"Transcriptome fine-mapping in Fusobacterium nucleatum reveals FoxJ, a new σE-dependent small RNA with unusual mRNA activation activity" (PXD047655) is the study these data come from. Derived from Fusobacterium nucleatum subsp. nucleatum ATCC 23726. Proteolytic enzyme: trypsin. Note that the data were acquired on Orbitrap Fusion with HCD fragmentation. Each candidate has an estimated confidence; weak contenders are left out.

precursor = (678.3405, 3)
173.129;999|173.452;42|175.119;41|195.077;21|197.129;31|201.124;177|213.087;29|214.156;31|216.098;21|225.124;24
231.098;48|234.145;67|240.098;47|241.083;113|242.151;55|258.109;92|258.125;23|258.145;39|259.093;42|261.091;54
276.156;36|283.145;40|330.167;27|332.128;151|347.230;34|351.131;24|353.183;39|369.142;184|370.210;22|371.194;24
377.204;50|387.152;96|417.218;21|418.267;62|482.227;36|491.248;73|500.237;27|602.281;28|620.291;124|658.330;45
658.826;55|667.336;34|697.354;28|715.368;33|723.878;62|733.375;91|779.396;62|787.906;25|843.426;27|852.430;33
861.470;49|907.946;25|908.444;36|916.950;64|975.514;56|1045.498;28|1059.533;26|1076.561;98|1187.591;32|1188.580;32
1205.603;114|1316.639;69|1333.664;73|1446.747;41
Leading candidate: SIEEQLQETNKIENTEK [confident, 99%]
Formula: C84H141N23O35; Monoisotopic mass: 2031.9960 Da; Mass error: +1.8 ppm; Intensity explained: 83%; From protein: Lipoprotein (HMPREF0397_0096, D5RA61); Residues: 249-265; Measured neutral mass: 2032.000 Da
Interpreted peaks:
173.129: a2
201.124: b2
213.087: internal ET-H2O
214.156: internal QL-CO
216.098: internal TN
231.098: internal ET
240.098: internal EQ-H2O
241.083: internal EE-H2O
242.151: internal QL
258.109: internal EQ
258.145: y2-H2O
259.093: internal EE
276.156: y2
330.167: b3
353.183: internal EQL-H2O
369.142: internal EEQ-H2O
370.210: internal QLQ
371.194: internal EQL
377.204: y3
387.152: internal EEQ
491.248: y4
500.237: internal IEEQ
602.281: y5-H2O
620.291: y5
658.330: y11-H2O++
658.826: y11-NH3++
667.336: y11++
715.368: y6-H2O
723.878: y12++
733.375: y6
779.396: y13-NH3++
787.906: y13++
843.426: y14-H2O++
852.430: y14++
861.470: y7
907.946: y15-H2O++
908.444: y15-NH3++
916.950: y15++
975.514: y8
1059.533: y9-NH3
1076.561: y9
1187.591: y10-H2O
1188.580: y10-NH3
1205.603: y10
1316.639: y11-NH3
1333.664: y11
1446.747: y12